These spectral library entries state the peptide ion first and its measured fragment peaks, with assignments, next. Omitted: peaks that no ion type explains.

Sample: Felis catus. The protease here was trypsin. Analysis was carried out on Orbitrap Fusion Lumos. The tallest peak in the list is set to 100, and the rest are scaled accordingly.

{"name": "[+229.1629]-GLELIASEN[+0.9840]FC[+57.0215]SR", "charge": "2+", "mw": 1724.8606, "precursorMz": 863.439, "MZ": [120.080, 175.119, 230.170, 287.191, 372.280, 400.274, 422.181, 529.318, 569.249, 614.407, 642.401, 684.276, 755.483, 826.521, 971.390, 1157.620, 1197.559], "rel": [5, 14, 33, 11, 6, 10, 7, 42, 100, 10, 43, 15, 28, 17, 14, 30, 10], "ann": ["imm(F)", "y1+", "intact tag", "b1+", "a2+", "b2+", "y3+", "b3+", "y4+", "a4+", "b4+", "y5+", "b5+", "b6+", "y8+", "b9+", "y10+"]}
Estimated confidence: firm